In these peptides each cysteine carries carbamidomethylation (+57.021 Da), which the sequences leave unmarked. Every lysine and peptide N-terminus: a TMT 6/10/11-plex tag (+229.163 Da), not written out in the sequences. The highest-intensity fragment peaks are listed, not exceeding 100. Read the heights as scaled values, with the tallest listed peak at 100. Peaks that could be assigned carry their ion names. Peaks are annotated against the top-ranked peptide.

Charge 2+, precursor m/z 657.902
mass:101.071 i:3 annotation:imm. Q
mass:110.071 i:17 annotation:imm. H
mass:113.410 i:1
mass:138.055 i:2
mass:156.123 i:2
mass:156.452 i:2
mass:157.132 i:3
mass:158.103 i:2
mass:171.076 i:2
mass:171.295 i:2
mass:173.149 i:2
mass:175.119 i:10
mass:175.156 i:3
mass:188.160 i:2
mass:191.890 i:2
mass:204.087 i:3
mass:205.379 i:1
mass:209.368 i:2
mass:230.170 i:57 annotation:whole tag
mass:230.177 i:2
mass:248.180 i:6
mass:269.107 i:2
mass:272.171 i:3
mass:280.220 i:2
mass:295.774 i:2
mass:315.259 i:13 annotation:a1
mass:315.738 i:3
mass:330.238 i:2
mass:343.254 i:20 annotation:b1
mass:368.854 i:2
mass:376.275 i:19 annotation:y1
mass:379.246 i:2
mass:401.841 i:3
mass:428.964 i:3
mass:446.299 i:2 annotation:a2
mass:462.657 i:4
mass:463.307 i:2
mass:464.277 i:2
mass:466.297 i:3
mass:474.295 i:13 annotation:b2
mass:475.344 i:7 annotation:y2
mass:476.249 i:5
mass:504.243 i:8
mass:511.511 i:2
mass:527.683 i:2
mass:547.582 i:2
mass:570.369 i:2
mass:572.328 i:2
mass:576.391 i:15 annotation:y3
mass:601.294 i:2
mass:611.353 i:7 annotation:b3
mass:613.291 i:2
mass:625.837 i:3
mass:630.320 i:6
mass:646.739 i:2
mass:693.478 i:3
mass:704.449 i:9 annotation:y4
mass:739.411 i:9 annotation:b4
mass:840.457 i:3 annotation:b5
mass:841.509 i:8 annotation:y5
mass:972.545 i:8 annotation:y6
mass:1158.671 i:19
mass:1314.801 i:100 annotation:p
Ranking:
#1 IMHQTVK (prob. 99%)
Mods: only the fixed ones | Molecular formula: C53[13C]8H105N13[15N]2O14S | Calculated monoisotopic mass: 1313.7895 Da | Explained intensity: 69% | Backbone bonds with an ion: 6 of 6 | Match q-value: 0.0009 | Protein: Hexokinase-1 (HK1, P19367) | Species: Homo sapiens | Measured neutral mass: 1313.789 Da | Order not shown by the fragments: none

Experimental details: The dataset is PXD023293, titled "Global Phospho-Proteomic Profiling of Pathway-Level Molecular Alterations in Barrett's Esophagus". The specimen is from Homo sapiens. Conditions of this sample: material: esophageal biopsy; multiplexed: Barrett's esophagus, paired adjacent normal and non-Barrett's control biopsies. The sample was digested using trypsin. Mass spectrometer: Q Exactive HF-X. Peaks come from MaxQuant's processed lists, in which most multiply charged fragments are given as 1+.